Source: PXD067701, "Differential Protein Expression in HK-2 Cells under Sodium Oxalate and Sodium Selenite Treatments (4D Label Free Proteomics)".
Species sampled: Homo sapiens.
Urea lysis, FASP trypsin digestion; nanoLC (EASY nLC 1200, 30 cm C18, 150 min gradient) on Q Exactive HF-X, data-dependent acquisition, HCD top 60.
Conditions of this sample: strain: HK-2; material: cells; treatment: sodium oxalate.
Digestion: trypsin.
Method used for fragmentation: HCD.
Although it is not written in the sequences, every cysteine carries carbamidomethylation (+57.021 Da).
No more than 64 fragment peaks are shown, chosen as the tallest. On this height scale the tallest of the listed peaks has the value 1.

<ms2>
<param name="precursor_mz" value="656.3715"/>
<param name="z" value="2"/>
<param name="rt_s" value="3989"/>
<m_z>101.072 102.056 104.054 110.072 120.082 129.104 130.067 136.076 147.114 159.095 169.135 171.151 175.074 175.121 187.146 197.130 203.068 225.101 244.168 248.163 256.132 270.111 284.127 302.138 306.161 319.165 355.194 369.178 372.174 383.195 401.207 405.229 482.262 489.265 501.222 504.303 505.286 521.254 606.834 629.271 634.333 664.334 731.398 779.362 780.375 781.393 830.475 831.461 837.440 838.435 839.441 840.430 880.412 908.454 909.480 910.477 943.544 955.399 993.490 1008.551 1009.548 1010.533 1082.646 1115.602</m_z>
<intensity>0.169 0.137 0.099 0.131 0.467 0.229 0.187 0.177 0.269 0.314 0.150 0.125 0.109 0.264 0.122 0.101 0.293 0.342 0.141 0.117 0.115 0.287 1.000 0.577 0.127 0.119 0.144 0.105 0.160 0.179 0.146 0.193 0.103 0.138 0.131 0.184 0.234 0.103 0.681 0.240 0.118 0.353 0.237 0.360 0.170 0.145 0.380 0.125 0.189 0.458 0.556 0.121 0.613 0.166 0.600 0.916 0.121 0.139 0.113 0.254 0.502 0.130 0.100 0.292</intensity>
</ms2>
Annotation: {"y1": 147.11, "y3": 319.17, "y5": 489.27, "y7": 731.40, "y8": 830.48, "y9": 943.54, "y11": 1115.60, "y12^2": 606.83, "b2": 197.13, "b4": 369.18, "b5": 482.26, "y1-18": 129.10, "y3-17": 302.14, "y4-17": 401.21, "a2": 169.14, "internal-PGD": 270.11, "internal-PGDI": 383.20, "imm E": 102.06}
Top hit: VPGDIVEIAVGDK
Conf.: 99%
Mods: none; Formula: C58H98N14O20; Monoisotopic mass: 1310.7082 Da; Bonds covered: 8 of 12; Protein match: Sarcoplasmic/endoplasmic reticulum calcium ATPase 2 (ATP2A2, P16615); Neutral mass: 1310.728 Da; Specificity: one end was not made by the enzyme